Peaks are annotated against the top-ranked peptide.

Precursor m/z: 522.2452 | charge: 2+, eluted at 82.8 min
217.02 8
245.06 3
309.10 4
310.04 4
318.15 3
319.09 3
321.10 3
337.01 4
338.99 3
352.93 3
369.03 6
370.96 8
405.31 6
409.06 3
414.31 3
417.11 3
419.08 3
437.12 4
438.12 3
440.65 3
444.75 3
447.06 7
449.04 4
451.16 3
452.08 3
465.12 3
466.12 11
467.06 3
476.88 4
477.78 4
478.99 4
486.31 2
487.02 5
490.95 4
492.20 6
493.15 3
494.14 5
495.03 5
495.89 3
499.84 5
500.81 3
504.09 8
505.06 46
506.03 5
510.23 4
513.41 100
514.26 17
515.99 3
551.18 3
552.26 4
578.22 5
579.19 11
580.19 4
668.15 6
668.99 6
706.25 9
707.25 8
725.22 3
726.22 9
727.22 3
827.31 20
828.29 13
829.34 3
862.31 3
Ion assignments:
y2 319.09
y3 466.12
y4 579.19
y5 726.22
y6 827.31
b2 217.02
b3 318.15
b4 465.12
b5 578.22
b6 725.22
b7 862.31
b4-H2O 447.06
parent-H2O 2+ 513.41
y3 M+1 467.06
y4 M+1 580.19
y5 M+1 727.22
y6 M+1 828.29
Shortlist:
1) TDTFLFHY (99%)
PTMs: none; Formula: C51H66N10O14; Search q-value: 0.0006; From protein: Polyribonucleotide nucleotidyltransferase (pnp, Q8X9M3); Protein positions: 373-380; Protein's organism: Escherichia coli; Observed mass: 1042.476 Da; Order not fixed by the main ion series: T1-D2

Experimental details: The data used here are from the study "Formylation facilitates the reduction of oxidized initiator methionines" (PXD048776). Origin (species): Escherichia coli. Experimental condition: method: C18 nanoLC, Orbitrap Fusion Lumos, positive mode, DDA CID. Digestion: trypsin. How were the ions fragmented? By CID. Fragments were measured at unit resolution, so match them within 0.5 m/z.